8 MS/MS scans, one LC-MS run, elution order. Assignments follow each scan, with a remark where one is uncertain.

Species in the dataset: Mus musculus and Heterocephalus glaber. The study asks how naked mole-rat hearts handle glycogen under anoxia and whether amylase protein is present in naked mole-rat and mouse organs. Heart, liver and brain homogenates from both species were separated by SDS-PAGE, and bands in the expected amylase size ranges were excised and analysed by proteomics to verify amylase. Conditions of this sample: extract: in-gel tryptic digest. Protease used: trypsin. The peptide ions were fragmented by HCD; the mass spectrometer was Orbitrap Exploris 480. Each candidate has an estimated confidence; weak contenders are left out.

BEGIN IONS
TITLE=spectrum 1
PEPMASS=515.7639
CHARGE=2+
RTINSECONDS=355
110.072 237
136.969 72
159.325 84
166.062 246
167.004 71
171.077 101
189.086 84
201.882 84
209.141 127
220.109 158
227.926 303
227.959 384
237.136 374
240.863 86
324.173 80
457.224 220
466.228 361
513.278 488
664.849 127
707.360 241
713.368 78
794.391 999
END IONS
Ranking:
#1 VHSGHPGSPR (0.90)
Modified residues: none; Bonds covered: 4 of 9
Annotated peaks: {"110.072": "Imm-H", "209.141": "a2", "237.136": "b2", "457.224": "y9-H2O^2", "466.228": "y9^2", "513.278": "y5", "707.360": "y7", "794.391": "y8"}

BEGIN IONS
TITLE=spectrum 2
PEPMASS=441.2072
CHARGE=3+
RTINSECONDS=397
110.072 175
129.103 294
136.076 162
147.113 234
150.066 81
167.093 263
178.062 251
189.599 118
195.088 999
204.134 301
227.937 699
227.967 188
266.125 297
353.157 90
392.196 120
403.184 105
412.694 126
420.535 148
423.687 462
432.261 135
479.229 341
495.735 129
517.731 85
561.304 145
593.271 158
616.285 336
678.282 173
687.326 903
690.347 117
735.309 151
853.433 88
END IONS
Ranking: unknown

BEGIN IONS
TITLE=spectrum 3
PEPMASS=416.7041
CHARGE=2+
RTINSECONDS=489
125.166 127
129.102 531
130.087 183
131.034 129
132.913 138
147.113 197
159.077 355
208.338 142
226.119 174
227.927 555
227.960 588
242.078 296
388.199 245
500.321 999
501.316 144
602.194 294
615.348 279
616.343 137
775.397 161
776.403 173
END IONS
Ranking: unknown

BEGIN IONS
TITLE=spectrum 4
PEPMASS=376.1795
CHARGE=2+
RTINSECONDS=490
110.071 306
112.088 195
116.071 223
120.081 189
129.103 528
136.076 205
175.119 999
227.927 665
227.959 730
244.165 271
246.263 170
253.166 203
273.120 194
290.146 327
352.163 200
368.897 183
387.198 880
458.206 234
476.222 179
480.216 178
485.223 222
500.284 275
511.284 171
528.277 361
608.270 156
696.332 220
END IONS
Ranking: unknown

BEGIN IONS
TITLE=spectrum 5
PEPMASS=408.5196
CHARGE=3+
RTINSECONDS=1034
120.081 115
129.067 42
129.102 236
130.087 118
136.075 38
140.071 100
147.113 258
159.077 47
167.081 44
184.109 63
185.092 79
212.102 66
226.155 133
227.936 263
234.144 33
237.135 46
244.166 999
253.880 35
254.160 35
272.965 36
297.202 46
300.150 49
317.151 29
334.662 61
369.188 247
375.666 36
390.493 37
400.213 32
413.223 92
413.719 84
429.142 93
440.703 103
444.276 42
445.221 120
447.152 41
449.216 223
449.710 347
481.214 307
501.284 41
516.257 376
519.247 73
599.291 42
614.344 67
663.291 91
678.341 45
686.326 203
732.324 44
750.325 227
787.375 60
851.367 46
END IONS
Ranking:
#1 KESEFDDEPK (0.55)
Annotated peaks: {"120.081": "Imm-F", "129.102": "y1-H2O", "130.087": "y1-NH3", "147.113": "y1", "226.155": "y2-H2O", "244.166": "y2", "375.666": "y6^2", "732.324": "y6-H2O", "750.325": "y6"}

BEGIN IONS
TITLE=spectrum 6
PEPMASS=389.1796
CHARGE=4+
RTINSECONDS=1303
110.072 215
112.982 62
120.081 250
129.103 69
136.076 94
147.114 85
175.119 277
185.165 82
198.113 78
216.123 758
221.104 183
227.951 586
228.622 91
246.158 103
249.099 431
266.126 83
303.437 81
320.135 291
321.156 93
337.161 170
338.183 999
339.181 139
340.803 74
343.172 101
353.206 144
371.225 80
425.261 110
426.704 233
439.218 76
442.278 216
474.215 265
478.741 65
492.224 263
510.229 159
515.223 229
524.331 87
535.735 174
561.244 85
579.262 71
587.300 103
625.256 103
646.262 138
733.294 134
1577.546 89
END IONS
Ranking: none found

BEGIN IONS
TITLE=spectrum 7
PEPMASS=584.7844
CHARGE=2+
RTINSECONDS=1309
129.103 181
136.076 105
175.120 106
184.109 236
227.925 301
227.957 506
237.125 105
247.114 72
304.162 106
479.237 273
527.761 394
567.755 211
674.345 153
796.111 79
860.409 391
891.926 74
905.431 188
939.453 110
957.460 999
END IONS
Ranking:
#1 NPPGEGALEER (0.98)
Modified residues: none; Bonds covered: 6 of 10
Annotated peaks: {"175.120": "y1", "184.109": "a2", "304.162": "y2", "479.237": "y9^2", "527.761": "y10^2", "674.345": "y6", "860.409": "y8", "939.453": "y9-H2O", "957.460": "y9"}

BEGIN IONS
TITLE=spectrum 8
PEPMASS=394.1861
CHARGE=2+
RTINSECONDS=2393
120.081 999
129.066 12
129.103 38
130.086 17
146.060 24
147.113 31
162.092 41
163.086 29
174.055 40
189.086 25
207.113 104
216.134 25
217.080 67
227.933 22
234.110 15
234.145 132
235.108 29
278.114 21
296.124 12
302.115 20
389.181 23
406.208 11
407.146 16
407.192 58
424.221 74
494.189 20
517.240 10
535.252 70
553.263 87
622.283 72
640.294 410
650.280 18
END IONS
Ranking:
#1 FSATSM[Oxidation]K (0.55)
Annotated peaks: {"120.081": "Imm-F", "129.103": "y1-H2O", "130.086": "y1-NH3", "147.113": "y1", "189.086": "internal TS", "207.113": "a2", "235.108": "b2", "389.181": "b4-H2O", "407.192": "b4", "535.252": "y5-H2O", "553.263": "y5", "622.283": "y6-H2O", "640.294": "y6"}